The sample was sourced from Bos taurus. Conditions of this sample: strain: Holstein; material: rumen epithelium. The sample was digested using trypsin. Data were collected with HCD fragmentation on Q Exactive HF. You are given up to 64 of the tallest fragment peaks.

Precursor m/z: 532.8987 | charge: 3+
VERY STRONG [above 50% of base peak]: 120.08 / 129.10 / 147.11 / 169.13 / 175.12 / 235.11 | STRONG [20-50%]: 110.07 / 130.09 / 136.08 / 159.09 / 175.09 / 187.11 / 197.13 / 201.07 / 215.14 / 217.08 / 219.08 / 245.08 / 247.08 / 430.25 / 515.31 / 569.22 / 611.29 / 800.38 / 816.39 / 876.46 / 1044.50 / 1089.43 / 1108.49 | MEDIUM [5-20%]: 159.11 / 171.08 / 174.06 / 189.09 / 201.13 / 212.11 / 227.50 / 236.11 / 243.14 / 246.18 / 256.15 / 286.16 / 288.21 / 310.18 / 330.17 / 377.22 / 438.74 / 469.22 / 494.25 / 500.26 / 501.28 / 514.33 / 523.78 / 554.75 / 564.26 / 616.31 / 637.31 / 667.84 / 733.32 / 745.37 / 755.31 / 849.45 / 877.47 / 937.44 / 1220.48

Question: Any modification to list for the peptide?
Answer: No, nothing to report.

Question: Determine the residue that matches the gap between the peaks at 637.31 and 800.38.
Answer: Subtraction gives 163.07, which matches the residue mass of tyrosine (Y) (163.06).

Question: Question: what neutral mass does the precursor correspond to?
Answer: 1595.674 Da, i.e. (m/z − 1.00728) × 3.

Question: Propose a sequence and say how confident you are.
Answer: MDEIGNHYMEMVK
Conf.: 99%

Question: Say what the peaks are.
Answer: 110.07: Imm-H, 129.10: y1-H2O, 130.09: y1-NH3, 136.08: Imm-Y, 147.11: y1, 219.08: a2, 246.18: y2, 247.08: b2, 377.22: y3, 469.22: y7(2+), 554.75: y9(2+), 611.29: y10(2+), 637.31: y5, 733.32: y12(2+), 800.38: y6, 937.44: y7, 1108.49: y9, 1220.48: b10
Likely also present: PVTEKDLAEDAPWK (3+, m/z 533.61): 197.13: b2, 430.25: y3, 501.28: y4, 616.31: y5, 816.39: y7, 1044.50: y9